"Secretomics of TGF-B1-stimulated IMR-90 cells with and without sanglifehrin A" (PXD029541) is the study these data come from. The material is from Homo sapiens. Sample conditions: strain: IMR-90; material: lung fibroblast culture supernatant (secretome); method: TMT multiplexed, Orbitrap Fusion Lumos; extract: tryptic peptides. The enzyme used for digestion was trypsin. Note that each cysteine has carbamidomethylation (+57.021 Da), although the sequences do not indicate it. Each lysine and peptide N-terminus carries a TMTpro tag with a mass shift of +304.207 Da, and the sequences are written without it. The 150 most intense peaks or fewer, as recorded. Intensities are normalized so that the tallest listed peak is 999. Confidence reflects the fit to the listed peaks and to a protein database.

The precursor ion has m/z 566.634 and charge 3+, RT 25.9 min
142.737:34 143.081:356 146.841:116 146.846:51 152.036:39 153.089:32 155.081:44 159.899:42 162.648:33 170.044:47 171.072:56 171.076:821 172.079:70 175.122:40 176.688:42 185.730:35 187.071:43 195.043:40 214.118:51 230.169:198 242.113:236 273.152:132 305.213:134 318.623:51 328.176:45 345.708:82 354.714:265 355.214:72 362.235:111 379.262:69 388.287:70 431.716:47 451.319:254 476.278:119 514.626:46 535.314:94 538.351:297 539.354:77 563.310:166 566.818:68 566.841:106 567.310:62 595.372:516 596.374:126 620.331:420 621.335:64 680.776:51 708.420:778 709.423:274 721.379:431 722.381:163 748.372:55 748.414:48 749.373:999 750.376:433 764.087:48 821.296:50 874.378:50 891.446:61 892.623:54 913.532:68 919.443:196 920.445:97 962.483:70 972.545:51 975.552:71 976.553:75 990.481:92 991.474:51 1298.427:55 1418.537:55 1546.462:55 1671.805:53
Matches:
1. GNSGEP(ox)GAP(ox)GSK, 75%
2. other, 25%
Neutral mass: 1696.880 Da
Fragment assignments:
451.319 → y1
538.351 → y2
595.372 → y3
708.420 → y4
354.714 → y4 2+
362.235 → b1
476.278 → b2
563.310 → b3
620.331 → b4
749.373 → b5
919.443 → b7
990.481 → b8
345.708 → y4-H2O 2+
535.314 → a3
721.379 → a5
891.446 → a7
962.483 → a8
143.081 → int(P(ox)G-CO)
171.076 → int(P(ox)G)
187.071 → int(GE)
242.113 → int(P(ox)GA)
305.213 → intact tag
172.079 → int(P(ox)G) 13C
355.214 → y4 2+ 13C
539.354 → y2 13C
596.374 → y3 13C
621.335 → b4 13C
709.423 → y4 13C
722.381 → a5 13C
750.376 → b5 13C
920.445 → b7 13C